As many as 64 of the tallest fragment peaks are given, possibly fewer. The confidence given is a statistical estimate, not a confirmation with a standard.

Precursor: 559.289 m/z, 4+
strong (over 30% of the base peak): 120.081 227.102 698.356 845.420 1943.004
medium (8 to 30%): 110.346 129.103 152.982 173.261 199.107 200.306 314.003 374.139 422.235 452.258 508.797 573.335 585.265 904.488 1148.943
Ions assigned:
| m/z | ion |
|---|---|
| 120.081 | imm(F) |
| 129.103 | y1-H2O |
| 199.107 | internal-PE-CO |
| 227.102 | internal-PE |
| 374.139 | internal-PEM[Oxidation] |
| 422.235 | y4 |
| 452.258 | b8^2 |
| 508.797 | b9^2 |
| 585.265 | y5 |
| 698.356 | y6 |
| 845.420 | y7 |
Matches: {"KPHLNVVDLPEM[Oxidation]FLM[Dioxidation]GAFK": "30%", "KPHLNVVDLP[Oxidation]EMFLM[Dioxidation]GAFK": "10%", "something else": "60%"}
Observed mass: 2233.127 Da

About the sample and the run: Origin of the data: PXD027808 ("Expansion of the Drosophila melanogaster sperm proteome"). The biological source of the sample is Drosophila melanogaster. Sample details: strain: w1118; material: sperm from seminal vesicles; time: 7 days old; medium: cornmeal medium. Proteolysis was carried out with trypsin. The spectra were recorded on Q Exactive.